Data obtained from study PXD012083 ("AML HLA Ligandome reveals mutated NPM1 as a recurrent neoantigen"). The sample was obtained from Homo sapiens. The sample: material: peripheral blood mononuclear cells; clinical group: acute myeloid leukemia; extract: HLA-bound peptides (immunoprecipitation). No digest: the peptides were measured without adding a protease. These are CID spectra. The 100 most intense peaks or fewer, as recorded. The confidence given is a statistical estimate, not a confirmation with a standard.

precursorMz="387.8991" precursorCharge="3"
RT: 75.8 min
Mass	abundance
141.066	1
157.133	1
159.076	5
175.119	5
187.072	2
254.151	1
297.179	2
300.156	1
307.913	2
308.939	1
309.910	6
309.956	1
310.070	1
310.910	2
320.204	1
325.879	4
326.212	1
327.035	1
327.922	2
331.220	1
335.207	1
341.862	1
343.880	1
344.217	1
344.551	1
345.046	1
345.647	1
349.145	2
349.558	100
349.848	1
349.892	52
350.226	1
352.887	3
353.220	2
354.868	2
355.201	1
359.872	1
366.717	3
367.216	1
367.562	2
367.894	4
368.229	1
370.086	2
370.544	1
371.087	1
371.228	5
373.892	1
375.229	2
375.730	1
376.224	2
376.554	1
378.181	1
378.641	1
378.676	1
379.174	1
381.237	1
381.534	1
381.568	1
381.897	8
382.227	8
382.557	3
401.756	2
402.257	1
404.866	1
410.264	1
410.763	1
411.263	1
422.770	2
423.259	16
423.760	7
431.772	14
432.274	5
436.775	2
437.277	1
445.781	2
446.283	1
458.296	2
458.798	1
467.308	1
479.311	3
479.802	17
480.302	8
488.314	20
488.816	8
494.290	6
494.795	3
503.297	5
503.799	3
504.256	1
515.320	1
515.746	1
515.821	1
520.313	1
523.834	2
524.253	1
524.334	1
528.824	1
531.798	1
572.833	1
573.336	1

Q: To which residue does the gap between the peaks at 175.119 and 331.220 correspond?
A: Taking the difference yields 156.101, in agreement with arginine (R), residue mass 156.101.

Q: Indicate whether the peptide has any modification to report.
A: None.

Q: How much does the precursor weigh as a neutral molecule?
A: 1160.675 Da; that is (m/z − 1.00728) times 3.

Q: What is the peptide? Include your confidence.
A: DAILRYVRR, probability 99%

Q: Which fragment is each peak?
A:
| m/z | ion |
|---|---|
| 159.076 | a(2) |
| 175.119 | y(1) |
| 187.072 | b(2) |
| 297.179 | y(4)^2 |
| 300.156 | b(3) |
| 325.879 | y(7)^3 |
| 326.212 | y(7)^3 M+1 |
| 331.220 | y(2) |
| 349.558 | y(8)^3 |
| 349.892 | y(8)^3 M+1 |
| 350.226 | y(8)^3 M+2 |
| 366.717 | y(5)-NH3^2 |
| 367.216 | y(5)-NH3^2 M+1 |
| 375.229 | y(5)^2 |
| 375.730 | y(5)^2 M+1 |
| 381.897 | parent-H2O^3 |
| 382.227 | parent-NH3^3 |
| 423.259 | y(6)-NH3^2 |
| 423.760 | y(6)-NH3^2 M+1 |
| 431.772 | y(6)^2 |
| 432.274 | y(6)^2 M+1 |
| 479.802 | y(7)-NH3^2 |
| 480.302 | y(7)-NH3^2 M+1 |
| 488.314 | y(7)^2 |
| 488.816 | y(7)^2 M+1 |
| 494.290 | b(8)^2 |
| 494.795 | b(8)^2 M+1 |
| 515.320 | y(8)-NH3^2 |
| 515.821 | y(8)-NH3^2 M+1 |
| 523.834 | y(8)^2 |
| 524.334 | y(8)^2 M+1 |